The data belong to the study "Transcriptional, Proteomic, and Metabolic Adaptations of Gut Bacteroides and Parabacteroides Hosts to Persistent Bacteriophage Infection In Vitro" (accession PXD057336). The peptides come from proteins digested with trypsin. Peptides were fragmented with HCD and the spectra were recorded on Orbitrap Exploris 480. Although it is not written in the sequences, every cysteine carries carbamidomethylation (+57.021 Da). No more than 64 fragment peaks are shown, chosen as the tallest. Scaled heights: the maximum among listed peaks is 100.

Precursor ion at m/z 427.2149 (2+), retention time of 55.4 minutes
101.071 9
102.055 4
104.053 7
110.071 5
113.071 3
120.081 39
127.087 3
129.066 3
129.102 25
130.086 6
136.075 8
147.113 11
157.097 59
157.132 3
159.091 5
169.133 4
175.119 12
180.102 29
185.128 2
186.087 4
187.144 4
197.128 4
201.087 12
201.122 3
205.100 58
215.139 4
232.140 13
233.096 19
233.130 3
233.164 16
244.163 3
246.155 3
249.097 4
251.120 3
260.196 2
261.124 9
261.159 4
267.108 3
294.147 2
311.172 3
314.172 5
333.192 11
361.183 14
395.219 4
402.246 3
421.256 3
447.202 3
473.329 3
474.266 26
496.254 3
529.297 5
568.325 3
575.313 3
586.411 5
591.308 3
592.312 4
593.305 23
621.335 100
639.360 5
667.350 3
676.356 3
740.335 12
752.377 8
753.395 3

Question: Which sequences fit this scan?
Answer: TMFLEGR (confidence 0.99)

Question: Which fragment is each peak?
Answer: {"imm(E)": 102.055, "imm(M)": 104.053, "imm(F)": 120.081, "y1": 175.119, "a2": 205.100, "y2": 232.140, "b2": 233.096, "internal-FL-CO": 233.164, "internal-FL": 261.159, "y5^2": 311.172, "y3": 361.183, "y4": 474.266, "y5": 621.335, "y6": 752.377}

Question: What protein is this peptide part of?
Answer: Ketol-acid reductoisomerase (BT_2074, Q8A612, Bacteroides thetaiotaomicron), residues 169 to 175 (other genes whose proteins hold it: 2).